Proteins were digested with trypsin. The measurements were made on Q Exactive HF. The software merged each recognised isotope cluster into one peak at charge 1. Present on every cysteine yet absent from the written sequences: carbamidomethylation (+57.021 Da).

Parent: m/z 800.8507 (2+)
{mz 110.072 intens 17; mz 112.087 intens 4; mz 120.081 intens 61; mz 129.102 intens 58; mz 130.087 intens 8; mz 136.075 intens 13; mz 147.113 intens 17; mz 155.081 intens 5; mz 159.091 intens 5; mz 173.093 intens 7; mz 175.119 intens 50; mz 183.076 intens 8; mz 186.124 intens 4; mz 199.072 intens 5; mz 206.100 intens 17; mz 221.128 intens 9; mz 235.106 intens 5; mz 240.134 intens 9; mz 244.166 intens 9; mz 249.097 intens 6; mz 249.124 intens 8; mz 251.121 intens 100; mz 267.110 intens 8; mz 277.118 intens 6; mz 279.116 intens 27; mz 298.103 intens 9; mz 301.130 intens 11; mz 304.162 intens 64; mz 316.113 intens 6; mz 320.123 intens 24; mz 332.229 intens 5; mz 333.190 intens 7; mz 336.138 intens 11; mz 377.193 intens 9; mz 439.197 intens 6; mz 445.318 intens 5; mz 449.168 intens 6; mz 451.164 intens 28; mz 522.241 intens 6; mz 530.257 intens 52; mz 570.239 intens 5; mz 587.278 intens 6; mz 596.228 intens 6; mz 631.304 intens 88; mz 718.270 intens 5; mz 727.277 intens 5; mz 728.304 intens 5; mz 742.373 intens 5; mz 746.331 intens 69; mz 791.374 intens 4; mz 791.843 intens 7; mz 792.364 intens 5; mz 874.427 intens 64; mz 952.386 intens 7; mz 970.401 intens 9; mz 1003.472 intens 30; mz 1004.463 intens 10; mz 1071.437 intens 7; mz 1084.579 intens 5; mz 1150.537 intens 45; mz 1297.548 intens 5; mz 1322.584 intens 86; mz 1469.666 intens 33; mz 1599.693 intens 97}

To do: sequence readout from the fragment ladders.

The precursor sits at m/z 800.8507 with charge 2+, so the neutral mass is 1599.687 Da.

y ions, from the C-terminus, starting at water plus a proton (19.018):
y1 175.119: +156.101 = R
y2 304.162: +129.043 = E
y4 530.257: +226.095 = a gap (could be E + P, in either order)
y5 631.304: +101.047 = T
y6 746.331: +115.027 = D
y7 874.427: +128.096 = K
y8 1003.472: +129.045 = possibly E
y9 1150.537: +147.065 = F
y11 1322.584: +172.047 = a gap (could be D + G, in either order)
y12 1469.666: +147.082 = F
From the final y ion to the full peptide (MH+): 131.03 = M

b series from the N-terminal end, starting value H+ (1.007):
b2 279.116: +278.109 = a gap (could be D + Y, or F + M, in either order)
b3 336.138: +57.022 = G
b4 451.164: +115.026 = D
b6 727.277: +276.113 = a gap (could be E + F, in either order)
b8 970.401: +243.124 = a gap (could be D + K, or R + S, in either order)
b9 1071.437: +101.036 = T
b11 1297.548: +226.111 = a gap (could be E + P, in either order)
Step from the final b ion to the whole peptide (MH+ - H2O): 285.14 = a gap (could be E + R, or V + W, in either order)

Reading, N- to C-terminus: MFGDF<129.045>KDT<226.111>ER (unresolved stretches are given as masses).

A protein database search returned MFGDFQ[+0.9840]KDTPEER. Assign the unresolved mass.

Q[+0.9840] weighs 129.043, for the gap of 129.045.
PE weighs 226.095, for the gap of 226.111.
Total: 1599.688 Da calculated, 1599.687 Da from the precursor.

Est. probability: 99%
Matched peaks: 175.119 [y1] | 304.162 [y2] | 530.257 [y4] | 631.304 [y5] | 746.331 [y6] | 874.427 [y7] | 1003.472 [y8] | 1150.537 [y9] | 1322.584 [y11] | 1469.666 [y12] | 279.116 [b2] | 336.138 [b3] | 451.164 [b4] | 727.277 [b6] | 970.401 [b8] | 1071.437 [b9] | 1297.548 [b11] | 952.386 [b8-H2O] | 251.121 [a2] | 791.843 [precursor-H2O²⁺] | 249.124 [int(FQ[+0.9840]-CO)] | 277.118 [int(FQ[+0.9840])] | 320.123 [int(FGD)] | 449.168 [int(GDFQ[+0.9840])] | 112.087 [imm(R-NH3)] | 120.081 [imm(F)]